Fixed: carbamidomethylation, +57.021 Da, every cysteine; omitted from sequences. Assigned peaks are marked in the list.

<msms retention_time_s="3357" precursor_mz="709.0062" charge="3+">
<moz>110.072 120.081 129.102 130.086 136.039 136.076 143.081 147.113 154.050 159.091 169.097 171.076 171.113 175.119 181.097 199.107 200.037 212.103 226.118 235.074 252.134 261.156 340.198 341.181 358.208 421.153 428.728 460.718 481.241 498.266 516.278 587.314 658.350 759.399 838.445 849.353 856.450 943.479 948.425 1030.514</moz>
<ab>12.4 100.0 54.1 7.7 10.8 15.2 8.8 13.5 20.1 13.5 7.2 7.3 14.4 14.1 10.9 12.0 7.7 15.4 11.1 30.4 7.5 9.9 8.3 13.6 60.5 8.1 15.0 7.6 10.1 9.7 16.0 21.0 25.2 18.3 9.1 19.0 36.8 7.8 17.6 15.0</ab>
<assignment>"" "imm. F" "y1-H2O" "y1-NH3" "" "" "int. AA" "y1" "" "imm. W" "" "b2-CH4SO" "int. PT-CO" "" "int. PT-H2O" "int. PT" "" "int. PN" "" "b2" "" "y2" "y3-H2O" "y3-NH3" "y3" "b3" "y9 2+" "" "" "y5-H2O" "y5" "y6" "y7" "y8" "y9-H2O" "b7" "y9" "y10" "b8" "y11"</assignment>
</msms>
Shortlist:
  SM(+15.99)WEKGNVFSSPTAAGTPNK: very strong
Modified residues: oxidation on M2; Formula: C92H141N25O31S; Calculated monoisotopic mass: 2123.9946 Da; Cleavages seen: 14 of 19; Protein's organism: Homo sapiens; Observed mass: 2123.997 Da

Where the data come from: This sample is of Homo sapiens origin. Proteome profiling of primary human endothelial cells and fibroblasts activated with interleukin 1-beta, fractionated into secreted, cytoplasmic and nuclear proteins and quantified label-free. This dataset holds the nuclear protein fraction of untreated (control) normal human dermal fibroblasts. Peptides were generated by digestion with trypsin. Fragmentation: HCD.